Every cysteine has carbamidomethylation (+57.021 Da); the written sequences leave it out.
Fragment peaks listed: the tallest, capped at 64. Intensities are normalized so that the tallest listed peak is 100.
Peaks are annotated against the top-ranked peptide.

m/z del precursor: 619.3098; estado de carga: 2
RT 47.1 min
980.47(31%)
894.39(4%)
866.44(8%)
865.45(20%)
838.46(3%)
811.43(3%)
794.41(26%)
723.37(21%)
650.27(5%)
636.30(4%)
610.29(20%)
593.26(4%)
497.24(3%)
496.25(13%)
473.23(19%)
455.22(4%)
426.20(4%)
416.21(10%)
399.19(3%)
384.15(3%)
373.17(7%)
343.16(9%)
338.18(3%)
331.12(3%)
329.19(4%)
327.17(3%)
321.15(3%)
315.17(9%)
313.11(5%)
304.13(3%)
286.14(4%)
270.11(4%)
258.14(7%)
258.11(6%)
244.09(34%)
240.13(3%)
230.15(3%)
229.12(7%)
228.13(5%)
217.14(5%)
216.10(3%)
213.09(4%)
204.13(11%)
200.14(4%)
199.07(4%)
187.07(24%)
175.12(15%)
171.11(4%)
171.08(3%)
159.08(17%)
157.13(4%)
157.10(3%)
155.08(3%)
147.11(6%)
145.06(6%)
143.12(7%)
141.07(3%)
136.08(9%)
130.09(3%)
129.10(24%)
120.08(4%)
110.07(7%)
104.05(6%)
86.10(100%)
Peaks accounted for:
y1	175.12
y2	338.18
y4	496.25
y5	610.29
y6	723.37
y7	794.41
y8	865.45
y9	980.47
b2	145.06
b3	258.14
b4	373.17
y2-NH3	321.15
y5-NH3	593.26
b3-H2O	240.13
b5-H2O	426.20
b6-H2O	497.24
a3	230.15
int GT-H2O	141.07
int GI-CO	143.12
int GT	159.08
int GI	171.11
int DA	187.07
int LN-CO	200.14
int LN	228.13
int ID	229.12
int DAA	258.11
int GID	286.14
L/I immonium	86.10
Y immonium	136.08
Candidates:
* SGIDAALNGTYR: firm, 99%
Elemental formula: C52H84N16O19
Calculated monoisotopic mass: 1236.6099 Da
Intensity explained: 62%
Backbone bonds with an ion: 9 of 11
Precursor neutral mass: 1236.605 Da
Residues whose order the peaks leave open: S1-G2, G9-T10

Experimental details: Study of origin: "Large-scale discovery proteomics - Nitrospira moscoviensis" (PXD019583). Sample species: Nitrospira moscoviensis. Recorded for this sample: run type: fraction series; strain: M-1; genome: NZ_CP011801.1; material: cells; medium: NOB mineral salts medium with nitrite; setting: membrane bioreactor, steady state; extract: soluble protein fraction, high pH reversed-phase fractionated; fraction: high pH fraction 3. The peptides result from digestion with trypsin. Measured on Q Exactive.